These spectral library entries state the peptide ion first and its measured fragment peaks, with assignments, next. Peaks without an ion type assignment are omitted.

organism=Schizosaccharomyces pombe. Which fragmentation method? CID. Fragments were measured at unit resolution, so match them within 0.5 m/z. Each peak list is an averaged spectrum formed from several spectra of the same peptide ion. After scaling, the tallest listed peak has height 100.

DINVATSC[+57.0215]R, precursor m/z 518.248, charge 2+
Mz 175.20; I 2; assignment y1
Mz 201.10; I 4; assignment a2
Mz 229.20; I 4; assignment b2
Mz 335.20; I 4; assignment y2
Mz 343.10; I 9; assignment b3
Mz 422.20; I 13; assignment y3
Mz 442.20; I 28; assignment b4
Mz 485.30; I 2; assignment a5
Mz 496.30; I 6; assignment b5-17
Mz 509.30; I 100; assignment parent-18^2
Mz 576.20; I 4; assignment y5-18
Mz 594.30; I 60; assignment y5
Mz 595.30; I 3; assignment y5 isotope
Mz 614.30; I 8; assignment b6
Mz 693.40; I 7; assignment y6
Mz 694.30; I 2; assignment y6 isotope
Mz 701.30; I 2; assignment b7
Mz 807.40; I 18; assignment y7
Mz 808.50; I 2; assignment y7 isotope
Estimated probability: 99%

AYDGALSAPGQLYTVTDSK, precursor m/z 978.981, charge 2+
Mz 591.20; I 3; assignment b6
Mz 678.30; I 4; assignment b7
Mz 731.30; I 16; assignment b8-18
Mz 732.40; I 5; assignment b8-18 isotope
Mz 749.30; I 13; assignment b8
Mz 750.30; I 2; assignment b8 isotope
Mz 813.50; I 5; assignment y7
Mz 814.40; I 2; assignment y7 isotope
Mz 926.70; I 4; assignment y8
Mz 1054.60; I 3; assignment y9
Mz 1111.60; I 3; assignment y10
Mz 1144.40; I 2; assignment b12
Mz 1208.50; I 100; assignment y11
Mz 1209.60; I 37; assignment y11 isotope
Mz 1279.50; I 21; assignment y12
Mz 1280.60; I 9; assignment y12 isotope
Mz 1289.60; I 3; assignment b13-18
Mz 1307.50; I 2; assignment b13
Mz 1366.60; I 20; assignment y13
Mz 1367.70; I 11; assignment y13 isotope
Mz 1489.80; I 5; assignment b15-18
Mz 1490.50; I 3; assignment b15-17
Mz 1507.70; I 5; assignment b15
Mz 1508.60; I 2; assignment b15 isotope
Mz 1723.80; I 4; assignment b17
Estimated probability: 99%

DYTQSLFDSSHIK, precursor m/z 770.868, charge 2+
Mz 251.20; I 10; assignment a2
Mz 362.20; I 10; assignment b3-18
Mz 397.20; I 6; assignment y3
Mz 484.40; I 13; assignment y4
Mz 490.30; I 7; assignment b4-18
Mz 571.40; I 40; assignment y5
Mz 577.30; I 8; assignment b5-18
Mz 595.30; I 7; assignment b5
Mz 623.00; I 27; assignment y11-18^2
Mz 631.80; I 41; assignment y11^2
Mz 686.30; I 47; assignment y6
Mz 687.40; I 15; assignment y6 isotope
Mz 690.30; I 13; assignment b6-18
Mz 708.30; I 11; assignment b6
Mz 713.60; I 36; assignment y12^2
Mz 762.00; I 62; assignment parent-18^2
Mz 815.50; I 7; assignment y7-18
Mz 833.40; I 100; assignment y7
Mz 834.40; I 31; assignment y7 isotope
Mz 837.30; I 8; assignment b7-18
Mz 855.40; I 7; assignment b7
Mz 946.50; I 42; assignment y8
Mz 947.50; I 16; assignment y8 isotope
Mz 1033.50; I 79; assignment y9
Mz 1034.50; I 28; assignment y9 isotope
Mz 1143.60; I 19; assignment y10-18
Mz 1161.60; I 12; assignment y10
Mz 1162.60; I 7; assignment y10 isotope
Mz 1262.70; I 9; assignment y11
Mz 1281.50; I 9; assignment b11
Mz 1394.50; I 19; assignment b12
Mz 1395.60; I 10; assignment b12 isotope
Estimated probability: 99%